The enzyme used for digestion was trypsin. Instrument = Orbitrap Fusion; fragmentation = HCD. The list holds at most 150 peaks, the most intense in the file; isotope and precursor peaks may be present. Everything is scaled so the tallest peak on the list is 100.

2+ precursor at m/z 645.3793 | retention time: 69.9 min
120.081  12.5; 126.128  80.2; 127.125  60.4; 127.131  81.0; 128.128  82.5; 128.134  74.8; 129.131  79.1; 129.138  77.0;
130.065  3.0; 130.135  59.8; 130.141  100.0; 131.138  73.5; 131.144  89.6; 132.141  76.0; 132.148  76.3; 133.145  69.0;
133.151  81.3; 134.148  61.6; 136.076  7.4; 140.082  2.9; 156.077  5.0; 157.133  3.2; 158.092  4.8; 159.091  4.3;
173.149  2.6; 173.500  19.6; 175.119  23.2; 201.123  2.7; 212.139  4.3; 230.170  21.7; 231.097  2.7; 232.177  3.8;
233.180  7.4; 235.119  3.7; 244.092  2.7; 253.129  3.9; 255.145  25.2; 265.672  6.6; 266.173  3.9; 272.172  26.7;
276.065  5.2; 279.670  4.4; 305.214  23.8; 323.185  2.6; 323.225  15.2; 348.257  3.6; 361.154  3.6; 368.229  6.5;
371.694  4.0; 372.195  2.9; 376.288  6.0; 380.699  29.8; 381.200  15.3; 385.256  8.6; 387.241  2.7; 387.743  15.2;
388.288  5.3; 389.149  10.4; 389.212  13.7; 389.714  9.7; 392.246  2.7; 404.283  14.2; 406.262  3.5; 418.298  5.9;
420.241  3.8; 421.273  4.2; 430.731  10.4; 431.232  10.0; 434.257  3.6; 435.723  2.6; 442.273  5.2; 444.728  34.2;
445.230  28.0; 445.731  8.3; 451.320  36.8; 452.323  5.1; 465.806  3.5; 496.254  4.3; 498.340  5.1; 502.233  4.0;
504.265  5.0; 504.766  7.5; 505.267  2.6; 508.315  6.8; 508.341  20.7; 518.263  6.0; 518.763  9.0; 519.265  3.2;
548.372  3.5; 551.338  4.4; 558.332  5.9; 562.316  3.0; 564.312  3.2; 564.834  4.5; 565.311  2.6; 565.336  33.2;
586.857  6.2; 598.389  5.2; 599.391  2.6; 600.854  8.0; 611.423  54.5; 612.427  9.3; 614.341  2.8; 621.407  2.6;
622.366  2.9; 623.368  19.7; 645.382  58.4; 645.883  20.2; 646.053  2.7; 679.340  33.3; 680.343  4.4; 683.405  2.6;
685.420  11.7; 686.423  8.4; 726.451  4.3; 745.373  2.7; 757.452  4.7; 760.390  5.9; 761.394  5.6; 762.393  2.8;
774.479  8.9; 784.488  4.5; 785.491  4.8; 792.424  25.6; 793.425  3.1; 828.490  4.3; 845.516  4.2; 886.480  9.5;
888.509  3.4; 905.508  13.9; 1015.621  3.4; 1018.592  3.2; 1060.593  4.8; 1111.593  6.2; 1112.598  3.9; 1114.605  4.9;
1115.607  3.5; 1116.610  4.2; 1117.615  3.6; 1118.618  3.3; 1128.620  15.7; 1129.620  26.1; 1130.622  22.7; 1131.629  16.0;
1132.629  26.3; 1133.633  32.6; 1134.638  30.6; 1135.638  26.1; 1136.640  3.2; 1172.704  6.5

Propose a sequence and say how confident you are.
(tmtpro)-VC(cam)DIILPR, firm, 99%

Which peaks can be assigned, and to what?
tag reporter at 126.13, tag reporter at 127.13, tag reporter at 127.13, tag reporter at 128.13, tag reporter at 128.13, tag reporter at 129.13, tag reporter at 129.14, tag reporter at 130.14, tag reporter at 130.14, tag reporter at 131.14, tag reporter at 131.14, tag reporter at 132.14, tag reporter at 132.15, tag reporter at 133.15, tag reporter at 133.15, tag reporter at 134.15, y1-NH3 at 158.09, y1 at 175.12, y2-NH3 at 255.15, y2 at 272.17, whole tag at 305.21, y3-NH3 at 368.23, a1 at 376.29, y3 at 385.26, C(cam)DI internal at 389.15, b1 at 404.28, y4 at 498.34, C(cam)DII internal at 502.23, b2 at 564.31, y5 at 611.42, y5 isotope at 612.43, p^2 at 645.38, p^2 isotope at 645.88, b3 at 679.34, b3 isotope at 680.34, y6 at 726.45, b4 at 792.42, b4 isotope at 793.43, y7 at 886.48, b5 at 905.51, b6 at 1018.59